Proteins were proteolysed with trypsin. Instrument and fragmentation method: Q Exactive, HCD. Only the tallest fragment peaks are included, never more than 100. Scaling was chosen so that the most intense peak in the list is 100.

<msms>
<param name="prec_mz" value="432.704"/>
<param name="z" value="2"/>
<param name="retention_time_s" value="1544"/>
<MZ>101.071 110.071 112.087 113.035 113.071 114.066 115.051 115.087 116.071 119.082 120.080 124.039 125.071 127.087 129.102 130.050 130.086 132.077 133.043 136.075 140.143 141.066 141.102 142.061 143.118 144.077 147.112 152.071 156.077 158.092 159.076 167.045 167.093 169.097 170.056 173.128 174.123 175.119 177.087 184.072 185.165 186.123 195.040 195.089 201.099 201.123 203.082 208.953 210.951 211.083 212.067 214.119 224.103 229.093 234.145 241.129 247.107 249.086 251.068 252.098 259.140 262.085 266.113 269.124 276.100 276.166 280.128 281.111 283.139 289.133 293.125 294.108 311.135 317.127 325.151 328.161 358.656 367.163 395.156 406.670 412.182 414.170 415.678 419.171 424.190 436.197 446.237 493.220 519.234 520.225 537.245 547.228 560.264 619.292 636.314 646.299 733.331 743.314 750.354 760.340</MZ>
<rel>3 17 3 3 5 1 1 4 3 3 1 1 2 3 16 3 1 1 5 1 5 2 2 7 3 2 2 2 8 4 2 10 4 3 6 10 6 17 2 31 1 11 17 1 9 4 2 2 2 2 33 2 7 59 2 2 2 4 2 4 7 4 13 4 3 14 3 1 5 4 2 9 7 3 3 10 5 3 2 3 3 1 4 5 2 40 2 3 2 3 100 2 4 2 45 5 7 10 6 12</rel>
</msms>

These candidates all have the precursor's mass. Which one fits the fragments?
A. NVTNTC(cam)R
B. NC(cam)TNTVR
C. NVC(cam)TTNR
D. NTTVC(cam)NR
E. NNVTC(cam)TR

Choice E (NNVTC(cam)TR). In terms of matched b and y ions, the counts are 4 for A, 2 for B, 3 for C, 2 for D and 9 for E.

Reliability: secure, 99%
Ion assignments: y4+ 537.245 | b2+ 229.093 | y5+ 636.314 | y3+ 436.197 | b2-NH3+ 212.067 | y1+ 175.119 | y2+ 276.166 | internal-NV-CO 186.123 | b3+ 328.161 | internal-VT-CO 173.128 | a2+ 201.099 | b3-NH3+ 311.135 | y6-NH3+ 733.331 | y2-NH3+ 259.140 | y6+ 750.354 | y3-NH3+ 419.171 | imm(C(cam)) 133.043 | internal-VT 201.123 | y1-NH3+ 158.092 | y4++ 269.124 | internal-TC(cam) 262.085 | imm(R-NH3) 112.087 | b4-NH3+ 412.182 | y4-H2O+ 519.234 | b2-H2O+ 211.083 | internal-NV 214.119 | precursor-NH3++ 424.190 | y5-NH3+ 619.292